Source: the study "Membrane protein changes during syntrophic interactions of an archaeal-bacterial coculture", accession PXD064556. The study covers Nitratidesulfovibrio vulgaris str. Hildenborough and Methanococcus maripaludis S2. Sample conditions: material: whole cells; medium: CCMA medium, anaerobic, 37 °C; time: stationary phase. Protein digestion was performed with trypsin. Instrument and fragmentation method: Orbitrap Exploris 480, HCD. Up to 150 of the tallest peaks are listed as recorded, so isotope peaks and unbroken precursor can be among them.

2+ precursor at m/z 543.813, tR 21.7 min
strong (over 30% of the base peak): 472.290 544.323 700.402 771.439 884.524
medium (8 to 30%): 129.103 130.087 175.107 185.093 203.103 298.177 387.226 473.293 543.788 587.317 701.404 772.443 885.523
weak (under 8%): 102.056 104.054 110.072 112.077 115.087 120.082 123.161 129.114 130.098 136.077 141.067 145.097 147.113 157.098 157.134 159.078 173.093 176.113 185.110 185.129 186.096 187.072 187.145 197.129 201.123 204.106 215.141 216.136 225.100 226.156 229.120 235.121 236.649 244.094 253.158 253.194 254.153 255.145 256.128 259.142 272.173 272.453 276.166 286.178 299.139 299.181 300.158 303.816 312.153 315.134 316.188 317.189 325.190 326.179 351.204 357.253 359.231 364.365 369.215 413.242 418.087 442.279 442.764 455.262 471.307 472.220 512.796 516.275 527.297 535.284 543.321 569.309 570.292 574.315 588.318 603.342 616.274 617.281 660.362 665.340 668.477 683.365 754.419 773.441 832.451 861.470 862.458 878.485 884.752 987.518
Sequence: TTIAIDPVTR [99%]
PTMs: none; Chemical formula: C47H83N13O16; Calculated monoisotopic mass: 1085.6081 Da; Backbone bonds with an ion: 6 of 9; From protein: Periplasmic [NiFe] hydrogenase large subunit (hysA, Q72AS3); Location: 17-26
Peak identities: 472.290 (y4), 771.439 (y7), 700.402 (y6), 884.524 (y8), 587.317 (y5), 298.177 (b3-H2O), 203.103 (b2), 772.443 (y7 iso1), 175.107 (a2), 185.093 (b2-H2O), 473.293 (y4 iso1), 885.523 (y8 iso1), 387.226 (b4), 701.404 (y6 iso1), 185.129 (internal IA), 316.188 (b3), 157.134 (internal IA-CO), 187.145 (internal TI-CO), 588.318 (y5 iso1), 455.262 (y4-NH3), 369.215 (b4-H2O), 215.141 (internal TI), 773.441 (y7 iso2), 299.181 (b3-H2O iso1), 570.292 (y5-NH3), 286.178 (internal TIA), 229.120 (internal ID), 413.242 (internal IAID), 359.231 (a4), 442.764 (y8(2+)), 300.158 (internal AID), 201.123 (internal VT), 197.129 (internal PV), 259.142 (y2-NH3), 276.166 (y2), 129.114 (immonium R), 754.419 (y7-NH3), 186.096 (b2-H2O iso1), 569.309 (y5-H2O), 317.189 (b3 iso1), 204.106 (b2 iso1)